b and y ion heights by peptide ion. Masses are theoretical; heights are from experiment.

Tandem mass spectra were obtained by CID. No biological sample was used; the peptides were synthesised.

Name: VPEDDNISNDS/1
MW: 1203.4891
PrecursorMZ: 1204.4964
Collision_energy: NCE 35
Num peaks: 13
441.198 2 b4
535.236 2 y5
556.225 10 b5
649.279 3 y6
670.268 12 b6
764.306 2 y7
783.352 43 b7
870.384 9 b8
879.333 2 y8
984.427 19 b9
1008.375 3 y9
1099.454 100 b10
1105.428 27 y10

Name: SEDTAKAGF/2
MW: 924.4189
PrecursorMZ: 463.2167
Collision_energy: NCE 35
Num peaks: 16
166.086 5 y1
217.082 36 b2
223.108 3 y2
294.145 4 y3
332.109 14 b3
380.677 2 b8^2
419.701 2 y8^2
422.240 13 y4
433.157 11 b4
493.277 19 y5
504.194 6 b5
594.325 23 y6
632.289 4 b6
703.326 4 b7
709.352 100 y7
760.347 7 b8

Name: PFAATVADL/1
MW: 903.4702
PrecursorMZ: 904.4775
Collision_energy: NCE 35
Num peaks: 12
316.166 15 b3
318.166 2 y3
387.203 19 b4
417.234 1 y4
488.250 15 b5
518.282 5 y5
587.319 39 b6
589.319 5 y6
658.356 31 b7
660.356 5 y7
773.383 100 b8
807.425 1 y8